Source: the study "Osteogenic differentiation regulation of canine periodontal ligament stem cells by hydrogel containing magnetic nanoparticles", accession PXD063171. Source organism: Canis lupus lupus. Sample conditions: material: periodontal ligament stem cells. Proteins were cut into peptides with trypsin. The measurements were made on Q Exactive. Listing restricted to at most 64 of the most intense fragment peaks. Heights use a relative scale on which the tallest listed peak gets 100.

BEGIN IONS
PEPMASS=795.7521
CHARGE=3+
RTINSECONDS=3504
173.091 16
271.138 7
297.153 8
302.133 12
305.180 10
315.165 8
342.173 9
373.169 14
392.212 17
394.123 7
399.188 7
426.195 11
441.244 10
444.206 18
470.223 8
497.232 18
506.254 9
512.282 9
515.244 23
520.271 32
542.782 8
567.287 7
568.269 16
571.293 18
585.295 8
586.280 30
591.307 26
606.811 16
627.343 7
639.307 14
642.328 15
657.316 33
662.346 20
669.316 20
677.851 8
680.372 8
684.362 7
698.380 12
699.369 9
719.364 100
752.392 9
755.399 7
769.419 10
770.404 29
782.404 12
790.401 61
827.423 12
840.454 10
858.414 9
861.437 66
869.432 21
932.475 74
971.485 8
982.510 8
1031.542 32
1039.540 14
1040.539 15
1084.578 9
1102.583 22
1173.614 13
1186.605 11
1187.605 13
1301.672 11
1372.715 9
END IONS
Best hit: TAEAAAAALGSVAGAAAVAAAGAAGASSAK, 0.99
Modifications: none | Theoretical neutral mass: 2384.2296 Da | Precursor mass error: +2.1 ppm | Bonds covered: 23 of 29 | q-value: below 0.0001 | Precursor neutral mass: 2384.234 Da
Identified fragments:
173.091	b2
271.138	int. AGAA
302.133	b3
305.180	y3
315.165	int. GSVA
373.169	b4
392.212	y4
426.195	b5-H2O
444.206	b5
497.232	b6-H2O
515.244	b6
520.271	y6
568.269	b7-H2O
586.280	b7
591.307	y7
639.307	b8-H2O
657.316	b8
662.346	y8
677.851	y18-H2O++
719.364	y9
752.392	b9-H2O
770.404	b9
790.401	y10
827.423	b10
861.437	y11
932.475	y12
1031.542	y13
1102.583	y14
1173.614	y15
1301.672	y17
1372.715	y18